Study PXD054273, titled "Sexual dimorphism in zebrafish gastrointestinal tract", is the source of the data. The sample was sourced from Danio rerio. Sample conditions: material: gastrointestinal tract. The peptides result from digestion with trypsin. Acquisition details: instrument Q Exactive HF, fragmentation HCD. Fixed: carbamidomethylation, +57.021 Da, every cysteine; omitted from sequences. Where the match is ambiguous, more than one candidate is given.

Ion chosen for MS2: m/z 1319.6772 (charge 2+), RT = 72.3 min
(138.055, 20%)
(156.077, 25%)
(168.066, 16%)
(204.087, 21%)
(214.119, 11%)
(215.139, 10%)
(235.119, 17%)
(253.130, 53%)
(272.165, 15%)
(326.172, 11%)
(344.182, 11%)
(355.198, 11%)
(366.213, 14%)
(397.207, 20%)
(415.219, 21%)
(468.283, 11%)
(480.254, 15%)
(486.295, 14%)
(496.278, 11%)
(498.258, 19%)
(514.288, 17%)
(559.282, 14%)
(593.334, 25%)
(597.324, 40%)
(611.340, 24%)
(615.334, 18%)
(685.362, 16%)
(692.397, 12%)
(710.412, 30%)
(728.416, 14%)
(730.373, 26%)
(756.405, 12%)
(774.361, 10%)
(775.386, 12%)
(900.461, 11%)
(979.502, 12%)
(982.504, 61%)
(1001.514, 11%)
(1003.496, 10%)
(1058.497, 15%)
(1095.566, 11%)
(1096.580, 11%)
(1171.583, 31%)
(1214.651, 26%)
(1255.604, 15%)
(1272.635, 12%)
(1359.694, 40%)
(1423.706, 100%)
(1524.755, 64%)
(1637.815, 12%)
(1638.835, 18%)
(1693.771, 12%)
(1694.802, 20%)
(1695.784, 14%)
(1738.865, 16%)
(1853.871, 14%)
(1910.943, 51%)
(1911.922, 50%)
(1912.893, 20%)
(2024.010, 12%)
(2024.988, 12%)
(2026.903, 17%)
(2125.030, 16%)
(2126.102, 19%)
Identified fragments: y1 +H at 156.077 | y2 +P at 253.130 | y3 +L at 366.213 | y6 +GYV at 685.362 | y7 +A at 756.405 | y9 +PE at 982.504 | y10 +L at 1095.566 | y11 +C at 1255.604 | y13 +PA at 1423.706 | y14 +T at 1524.755 | y15 +I at 1637.815 | y16 +T at 1738.865 | y18 +GD at 1910.943 | y19 +I at 2024.010 | y20 +T at 2125.030 | b3 +LET at 344.182 | b4 +A at 415.219 | b5 +V at 514.288 | b6 +T at 615.334 | b7 +I at 728.416 | b9 +GD at 900.461 | b10 +T at 1001.514 | y2-18 at 235.119 | y19-18^2 at 1003.496 | b3-18 at 326.172 | b4-18 at 397.207 | b5-18 at 496.278 | b6-18 at 597.324 | b7-18 at 710.412 | b11-18 at 1096.580 | b16-18 at 1638.835 | a2 at 215.139 | a5 at 486.295
Suggested sequence: LETAVTIGDTITPACLPEAGYVLPH 99%
Intensity explained: 57%
Precursor neutral mass: 2637.340 Da
Order not fixed by the main ion series: L1-T3, G8-D9, P13-A14, P17-E18, G20-V22